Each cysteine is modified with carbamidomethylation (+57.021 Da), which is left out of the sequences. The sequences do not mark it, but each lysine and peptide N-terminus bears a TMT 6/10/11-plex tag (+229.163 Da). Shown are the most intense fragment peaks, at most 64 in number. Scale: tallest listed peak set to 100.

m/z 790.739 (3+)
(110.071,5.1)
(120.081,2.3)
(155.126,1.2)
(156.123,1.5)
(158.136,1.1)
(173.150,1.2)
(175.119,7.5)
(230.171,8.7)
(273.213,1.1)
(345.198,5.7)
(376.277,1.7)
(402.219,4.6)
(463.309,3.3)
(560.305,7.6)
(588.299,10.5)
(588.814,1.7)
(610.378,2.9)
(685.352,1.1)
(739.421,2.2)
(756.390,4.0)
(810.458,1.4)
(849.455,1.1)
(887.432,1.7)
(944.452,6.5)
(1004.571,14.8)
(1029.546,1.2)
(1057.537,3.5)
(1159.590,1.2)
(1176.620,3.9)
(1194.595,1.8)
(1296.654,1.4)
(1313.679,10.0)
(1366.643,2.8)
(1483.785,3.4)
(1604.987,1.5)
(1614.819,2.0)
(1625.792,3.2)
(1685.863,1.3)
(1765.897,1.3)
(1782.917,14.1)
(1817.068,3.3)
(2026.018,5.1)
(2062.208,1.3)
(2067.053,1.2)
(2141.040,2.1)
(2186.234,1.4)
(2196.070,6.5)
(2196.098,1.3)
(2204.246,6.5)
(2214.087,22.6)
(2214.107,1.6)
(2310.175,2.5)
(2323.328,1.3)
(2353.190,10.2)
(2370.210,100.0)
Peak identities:
parent 2370.21
y6 1004.57
y14 1782.92
b3 588.30
y9 1313.68
whole tag 230.17
y7++ 560.31
y1 175.12
b7 944.45
b1 345.20
y16 2026.02
immonium H 110.07
b2 402.22
b5 756.39
y8 1176.62
b8 1057.54
y11 1483.79
b11 1366.64
y12 1614.82
b9 1194.60
y8++ 588.81
b6 887.43
y9-NH3 1296.65
y14-NH3 1765.90
b16 2196.10
y13 1685.86
a8 1029.55
b15 2067.05
y8-NH3 1159.59
b4 685.35
Candidate: DGWPAMGIHGDKSQQER (99%)
PTMs: only the fixed ones; Protein: Probable ATP-dependent RNA helicase DDX5 (DDX5, P17844); Location: 364-380; Organism: Homo sapiens; Neutral mass: 2369.195 Da; Residues whose order the peaks leave open: K12-Q15

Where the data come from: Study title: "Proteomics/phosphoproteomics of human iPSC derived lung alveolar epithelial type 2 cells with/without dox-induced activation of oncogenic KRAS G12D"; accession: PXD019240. Sample organism: Homo sapiens. The sample: strain: iPSC line with NKX2-1 GFP and SFTPC tdTomato reporters; material: iPSC-derived alveolar epithelial type 2 cells; genotype: doxycycline-inducible KRAS G12D in AAVS1; extract: whole proteome; tmt mix: doxycycline vs vehicle. The proteins had been digested by trypsin. MS instrument: Q Exactive HF-X. Where isotope peaks gave a fragment's charge, it was converted to its singly charged m/z.